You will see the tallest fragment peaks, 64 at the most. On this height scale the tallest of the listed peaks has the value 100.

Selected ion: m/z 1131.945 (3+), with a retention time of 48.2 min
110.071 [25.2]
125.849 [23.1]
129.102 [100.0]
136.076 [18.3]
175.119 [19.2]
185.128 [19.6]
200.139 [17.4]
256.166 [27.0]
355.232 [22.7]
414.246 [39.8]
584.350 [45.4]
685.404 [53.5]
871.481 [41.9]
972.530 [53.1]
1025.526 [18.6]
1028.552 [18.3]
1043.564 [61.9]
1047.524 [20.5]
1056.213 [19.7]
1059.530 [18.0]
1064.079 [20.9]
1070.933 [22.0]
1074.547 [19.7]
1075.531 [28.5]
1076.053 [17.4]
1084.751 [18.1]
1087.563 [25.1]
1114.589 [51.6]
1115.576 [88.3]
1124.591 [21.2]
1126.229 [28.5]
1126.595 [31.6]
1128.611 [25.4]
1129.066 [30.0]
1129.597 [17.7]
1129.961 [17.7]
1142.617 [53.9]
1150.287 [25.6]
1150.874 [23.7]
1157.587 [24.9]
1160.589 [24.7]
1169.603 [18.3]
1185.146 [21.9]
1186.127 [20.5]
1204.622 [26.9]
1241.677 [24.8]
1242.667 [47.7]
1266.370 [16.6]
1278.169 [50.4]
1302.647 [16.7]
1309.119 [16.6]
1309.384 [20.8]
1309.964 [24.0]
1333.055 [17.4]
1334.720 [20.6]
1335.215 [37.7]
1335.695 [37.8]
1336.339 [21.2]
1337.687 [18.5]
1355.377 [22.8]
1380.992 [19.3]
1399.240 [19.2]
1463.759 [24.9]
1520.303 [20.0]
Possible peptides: {"LAAVLEEIADLEAQTAKLDALRAEAEELKNR": "highly likely"}
PTMs: none | Chemical formula: C146H249N41O51 | Monoisotopic mass: 3392.8151 Da | Bonds covered: 13 of 30 | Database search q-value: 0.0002 | Organism: Akkermansia muciniphila | Measured neutral mass: 3392.813 Da | Order taken from the database: L1-A2, Q14-N30
Labelled peaks: 1278.17: y23++; 1242.67: y22++; 1335.22: y24++ isotope; 256.17: b3; 1128.61: y20++; 1463.76: y26++; 355.23: b4; 1185.15: y21++; 1064.08: y19++; 1334.72: y24++; 1520.30: y27++; 185.13: b2; 1399.24: y25++; 175.12: y1; 1028.55: y18++

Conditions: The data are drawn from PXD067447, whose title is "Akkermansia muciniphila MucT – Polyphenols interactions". The material is from Akkermansia muciniphila ATCC BAA-835. Conditions of this sample: strain: MucT (ATCC BAA-835); material: cells; medium: basal medium; treatment: vehicle control; time: 12 h. Protein cleavage by trypsin. These are HCD spectra acquired on Orbitrap Exploris 480.